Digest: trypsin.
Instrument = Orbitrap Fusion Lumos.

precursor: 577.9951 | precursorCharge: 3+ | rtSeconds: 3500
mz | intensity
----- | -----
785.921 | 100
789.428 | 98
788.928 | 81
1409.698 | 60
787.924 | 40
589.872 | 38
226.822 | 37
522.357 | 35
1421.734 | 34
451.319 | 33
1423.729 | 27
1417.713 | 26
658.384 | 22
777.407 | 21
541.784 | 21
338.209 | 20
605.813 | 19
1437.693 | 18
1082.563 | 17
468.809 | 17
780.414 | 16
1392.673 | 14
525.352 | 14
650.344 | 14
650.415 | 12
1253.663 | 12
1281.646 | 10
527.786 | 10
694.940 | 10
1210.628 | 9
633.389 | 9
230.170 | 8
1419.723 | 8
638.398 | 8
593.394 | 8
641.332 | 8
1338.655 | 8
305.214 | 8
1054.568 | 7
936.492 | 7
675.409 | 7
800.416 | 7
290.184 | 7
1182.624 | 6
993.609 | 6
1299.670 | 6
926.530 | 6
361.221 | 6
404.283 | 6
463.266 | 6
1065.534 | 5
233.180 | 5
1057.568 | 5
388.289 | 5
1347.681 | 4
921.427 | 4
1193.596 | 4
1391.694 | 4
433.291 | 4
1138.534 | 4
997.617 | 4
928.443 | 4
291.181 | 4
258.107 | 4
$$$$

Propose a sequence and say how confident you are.
(+304.21)-VRDMFEQAK(+304.21) (0.99)

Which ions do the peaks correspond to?
451.32 = y1 | 522.36 = y2 | 650.42 = y3 | 926.53 = y5 | 1057.57 = y6 | 404.28 = b1 | 675.41 = b3 | 338.21 = b3^2 | 1082.56 = b6 | 541.78 = b6^2 | 1210.63 = b7 | 605.81 = b7^2 | 1281.65 = b8 | 641.33 = b8^2 | 633.39 = y3-NH3 | 658.38 = b3-NH3 | 789.43 = b4-NH3 | 936.49 = b5-NH3 | 1065.53 = b6-NH3 | 1193.60 = b7-NH3 | 1054.57 = a6 | 1182.62 = a7 | 1253.66 = a8 | 305.21 = whole tag

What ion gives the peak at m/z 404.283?
What appears at m/z 404.283 is b1, namely the first residue (V), charge 1+.